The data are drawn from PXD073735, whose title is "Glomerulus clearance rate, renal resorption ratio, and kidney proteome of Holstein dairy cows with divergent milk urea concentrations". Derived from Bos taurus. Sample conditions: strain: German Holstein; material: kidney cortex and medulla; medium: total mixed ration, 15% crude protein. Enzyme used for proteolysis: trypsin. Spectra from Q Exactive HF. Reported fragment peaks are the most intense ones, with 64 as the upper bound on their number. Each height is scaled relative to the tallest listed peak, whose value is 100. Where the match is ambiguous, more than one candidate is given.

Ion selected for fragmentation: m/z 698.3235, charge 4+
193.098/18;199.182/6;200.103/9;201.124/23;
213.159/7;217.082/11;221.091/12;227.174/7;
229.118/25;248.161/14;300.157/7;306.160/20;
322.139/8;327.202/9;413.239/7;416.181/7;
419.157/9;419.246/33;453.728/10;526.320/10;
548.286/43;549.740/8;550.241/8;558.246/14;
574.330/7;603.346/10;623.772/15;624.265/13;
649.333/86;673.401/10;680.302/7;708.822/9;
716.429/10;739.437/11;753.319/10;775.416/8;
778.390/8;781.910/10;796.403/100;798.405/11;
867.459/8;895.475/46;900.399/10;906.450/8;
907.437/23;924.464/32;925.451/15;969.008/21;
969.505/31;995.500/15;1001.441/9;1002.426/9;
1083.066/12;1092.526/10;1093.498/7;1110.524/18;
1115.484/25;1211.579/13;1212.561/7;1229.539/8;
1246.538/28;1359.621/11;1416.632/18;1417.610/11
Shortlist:
  LDWSHNFTNMLGYTDAQFTELMR: 99%
Modifications: none
Elemental formula: C124H180N32O38S2
Theoretical neutral mass: 2789.2578 Da
Explained intensity: 68%
Backbone bonds with an ion: 17 of 22
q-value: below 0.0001
Protein match: Citrate synthase, mitochondrial (CS, Q29RK1)
Protein positions: 234-256
Protein's organism: Bos taurus
Measured neutral mass: 2789.265 Da
Explained peaks:
y2 306.160
y3 419.246
y4 548.286
y5 649.333
y6 796.403
y7 924.464
y8 995.500
y9 1110.524
y10 1211.579
b2 229.118
b6 753.319
b7 900.399
b8 1001.441
b9 1115.484
b9++ 558.246
b10 1246.538
b10++ 623.772
b11 1359.621
b11++ 680.302
b12 1416.632
b12++ 708.822
y6-H2O 778.390
y7-H2O 906.450
y7-NH3 907.437
y7-H2O++ 453.728
y9-H2O 1092.526
y9-NH3 1093.498
b9-NH3++ 549.740
a2 201.124
GY-CO internal 193.098
AQ internal 200.103
TD internal 217.082
GY internal 221.091
GYT internal 322.139
TDAQ internal 416.181
b9-NH3++ 13C 550.241